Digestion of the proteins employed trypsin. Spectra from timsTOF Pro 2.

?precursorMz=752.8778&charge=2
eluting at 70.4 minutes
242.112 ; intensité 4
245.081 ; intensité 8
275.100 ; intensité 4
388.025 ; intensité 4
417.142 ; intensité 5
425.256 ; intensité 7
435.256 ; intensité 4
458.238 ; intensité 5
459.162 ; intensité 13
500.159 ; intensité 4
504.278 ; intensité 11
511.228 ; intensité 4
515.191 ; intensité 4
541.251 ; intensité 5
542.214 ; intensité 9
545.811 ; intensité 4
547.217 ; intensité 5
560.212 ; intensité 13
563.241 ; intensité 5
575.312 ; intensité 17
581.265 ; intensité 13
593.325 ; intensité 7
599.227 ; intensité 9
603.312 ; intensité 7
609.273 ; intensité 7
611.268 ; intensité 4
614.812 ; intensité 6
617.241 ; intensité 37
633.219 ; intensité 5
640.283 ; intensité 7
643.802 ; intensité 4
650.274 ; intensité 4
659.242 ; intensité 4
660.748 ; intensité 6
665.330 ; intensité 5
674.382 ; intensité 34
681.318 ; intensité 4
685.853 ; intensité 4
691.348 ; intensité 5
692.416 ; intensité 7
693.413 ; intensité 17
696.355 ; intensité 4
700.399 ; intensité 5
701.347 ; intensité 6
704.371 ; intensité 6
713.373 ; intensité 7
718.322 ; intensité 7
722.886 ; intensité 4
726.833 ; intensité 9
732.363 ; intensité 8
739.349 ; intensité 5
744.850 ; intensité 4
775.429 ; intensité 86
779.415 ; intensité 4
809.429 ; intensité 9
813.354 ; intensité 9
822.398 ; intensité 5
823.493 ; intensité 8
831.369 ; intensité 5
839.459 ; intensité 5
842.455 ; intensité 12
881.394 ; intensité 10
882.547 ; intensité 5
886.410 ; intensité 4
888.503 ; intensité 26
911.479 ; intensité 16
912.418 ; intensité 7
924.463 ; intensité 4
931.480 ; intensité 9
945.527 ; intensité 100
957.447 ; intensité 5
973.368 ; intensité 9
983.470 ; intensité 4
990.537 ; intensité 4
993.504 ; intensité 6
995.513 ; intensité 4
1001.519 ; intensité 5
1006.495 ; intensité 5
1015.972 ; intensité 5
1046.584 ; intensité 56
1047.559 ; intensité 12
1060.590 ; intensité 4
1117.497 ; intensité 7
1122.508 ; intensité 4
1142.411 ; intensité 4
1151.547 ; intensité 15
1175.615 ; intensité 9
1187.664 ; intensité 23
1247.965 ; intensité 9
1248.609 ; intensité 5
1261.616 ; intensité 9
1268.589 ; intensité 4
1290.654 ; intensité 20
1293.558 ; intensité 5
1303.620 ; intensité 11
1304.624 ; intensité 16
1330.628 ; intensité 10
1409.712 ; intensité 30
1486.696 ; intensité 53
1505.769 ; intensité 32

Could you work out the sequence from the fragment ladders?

Taking the precursor at m/z 752.8778 with its charge of 2+, we get a neutral mass of 1503.741 Da.

From a start of water plus a proton (19.018), the y ions read from the C-terminal end:
y? 504.278: +485.260 = residues not identified by this step
y? 575.312: +71.034 = A
y? 674.382: +99.070 = V
y? 775.429: +101.047 = T
y? 888.503: +113.074 = L/I
y? 945.527: +57.024 = G
y? 1046.584: +101.057 = T
y? 1175.615: +129.031 = E
y? 1290.654: +115.039 = D
MH+ exceeds the last y ion by 214.09, corresponding to tentatively D + V, order unknown

b ladder, starting at 1.007 for a proton, read from the N-terminus:
b? 560.212: +559.205 = residues not identified by this step
b? 617.241: +57.029 = G
b? 831.369: +214.128 = tentatively L/I + T, order unknown
b? 1330.628: +499.259 = residues not identified by this step
Gap from the last b ion to MH+ - H2O: 156.11 = R

Given the precursor mass, the b ion at 1330.628 and the y ion at 504.278 break bonds that are 329.15 apart: residues not identified by this step

Combined: <214.09>DETGLTVA<329.15>R. These steps give only the mass of each gap. Leu and Ile weigh the same, so both are written L.

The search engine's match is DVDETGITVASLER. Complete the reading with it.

Gap 214.09 -> DV (214.095)
Gap 329.15 -> SLE (329.159)
Its calculated mass is 1503.742 Da, and the precursor gives 1503.741.

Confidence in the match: 0.99
Peak identities:
504.278: y4
575.312: y5
674.382: y6
775.429: y7
888.503: y8
945.527: y9
1046.584: y10
1175.615: y11
1290.654: y12
560.212: b5
617.241: b6
831.369: b8
1330.628: b13
542.214: b5-H2O
599.227: b6-H2O
813.354: b8-H2O
912.418: b9-H2O
983.470: b10-H2O